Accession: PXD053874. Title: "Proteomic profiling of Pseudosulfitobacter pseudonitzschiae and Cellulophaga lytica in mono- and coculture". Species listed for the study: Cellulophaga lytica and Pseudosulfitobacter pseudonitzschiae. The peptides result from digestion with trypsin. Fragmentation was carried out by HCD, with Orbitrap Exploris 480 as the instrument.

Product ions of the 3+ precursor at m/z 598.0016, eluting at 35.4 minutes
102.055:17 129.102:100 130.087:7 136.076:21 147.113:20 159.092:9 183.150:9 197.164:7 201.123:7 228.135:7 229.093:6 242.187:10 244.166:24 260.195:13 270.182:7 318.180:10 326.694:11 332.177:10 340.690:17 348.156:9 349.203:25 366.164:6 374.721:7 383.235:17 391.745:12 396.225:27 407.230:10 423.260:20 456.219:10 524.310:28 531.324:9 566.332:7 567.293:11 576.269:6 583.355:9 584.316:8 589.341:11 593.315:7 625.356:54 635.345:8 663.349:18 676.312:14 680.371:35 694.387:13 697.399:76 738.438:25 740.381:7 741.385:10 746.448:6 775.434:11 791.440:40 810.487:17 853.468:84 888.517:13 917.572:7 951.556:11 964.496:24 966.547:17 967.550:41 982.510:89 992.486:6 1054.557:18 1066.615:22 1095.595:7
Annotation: 147.113 is y1, 260.195 is y2, 423.260 is y3, 524.310 is y4, 625.356 is y5, 738.438 is y6, 853.468 is y7, 982.510 is y8, 1095.595 is y9, 242.187 is b2, 583.355 is b5, 697.399 is b6, 349.203 is b6++, 810.487 is b7, 1054.557 is b9, 584.316 is b10++, 129.102 is y1-H2O, 130.087 is y1-NH3, 964.496 is y8-H2O, 566.332 is b5-NH3, 680.371 is b6-NH3, 340.690 is b6-NH3++, 228.135 is int. LN, 229.093 is int. NN, 348.156 is int. TTY-H2O, 366.164 is int. TTY, 456.219 is int. LNNN, 102.055 is imm(E), 136.076 is imm(Y)
First choice: IKLNNNIEDLTTYLK, 0.99
Modified residues: none
Elemental formula: C80H134N20O26
Calculated mass: 1790.9778 Da
Error: +2.9 ppm
Share of listed intensity explained: 63%
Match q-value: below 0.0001
Protein: Aminoglycoside phosphotransferase (Celly_1374, F0RHT7)
Location: 2-16
Species: Cellulophaga lytica
Residues whose order the peaks leave open: I1-K2, L3-N5